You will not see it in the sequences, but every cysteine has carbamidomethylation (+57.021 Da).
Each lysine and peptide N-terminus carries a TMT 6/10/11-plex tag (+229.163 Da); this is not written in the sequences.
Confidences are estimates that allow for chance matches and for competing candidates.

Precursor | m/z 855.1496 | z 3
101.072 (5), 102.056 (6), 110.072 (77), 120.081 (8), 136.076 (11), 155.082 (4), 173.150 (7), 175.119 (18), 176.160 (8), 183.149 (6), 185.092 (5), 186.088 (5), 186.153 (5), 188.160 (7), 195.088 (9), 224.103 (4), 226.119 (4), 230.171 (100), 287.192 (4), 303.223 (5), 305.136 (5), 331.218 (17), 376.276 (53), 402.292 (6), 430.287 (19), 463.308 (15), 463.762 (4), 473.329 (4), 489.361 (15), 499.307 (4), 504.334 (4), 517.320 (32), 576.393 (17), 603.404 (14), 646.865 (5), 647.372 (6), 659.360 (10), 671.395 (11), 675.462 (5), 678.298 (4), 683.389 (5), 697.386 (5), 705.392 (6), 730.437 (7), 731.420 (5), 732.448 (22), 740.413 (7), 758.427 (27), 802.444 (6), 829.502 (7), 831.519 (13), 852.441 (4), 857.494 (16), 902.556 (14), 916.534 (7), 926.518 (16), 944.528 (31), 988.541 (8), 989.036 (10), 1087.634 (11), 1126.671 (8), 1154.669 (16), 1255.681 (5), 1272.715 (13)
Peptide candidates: {"TVSPGSVSPIHGQGQAVENLK": "very high"}
Modified residues: only the fixed ones
Explained intensity: 75%
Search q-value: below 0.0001
Residues whose order the peaks leave open: P4-G5, P9-I10, G12-Q13, G14-Q15
Peak labels: 230.17 = whole tag; 110.07 = H immonium; 376.28 = y1+; 517.32 = b3+; 944.53 = b8+; 758.43 = b6+; 732.45 = y4+; 430.29 = b2+; 331.22 = b1+; 1154.67 = b10+; 857.49 = b7+; 926.52 = b8-H2O+; 489.36 = y2+; 603.40 = y3+; 902.56 = y6+; 831.52 = y5+; 1272.72 = y10+; 1087.63 = y8+; 671.40 = b5+; 195.09 = internal HG; 1126.67 = a10+; 730.44 = a6+; 916.53 = a8+; 829.50 = a7+; 740.41 = b6-H2O+; 402.29 = a2+; 705.39 = y11++; 102.06 = E immonium; 1255.68 = y10-NH3+; 303.22 = a1+; 101.07 = Q immonium; 185.09 = internal SP; 186.09 = internal GQ; 499.31 = b3-H2O+; 155.08 = internal PG

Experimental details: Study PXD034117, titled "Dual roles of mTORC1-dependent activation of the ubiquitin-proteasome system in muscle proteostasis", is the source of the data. The specimen is from Mus musculus. Conditions of this sample: material: skeletal muscle. Proteins were cut into peptides with trypsin. Instrument | Q Exactive HF.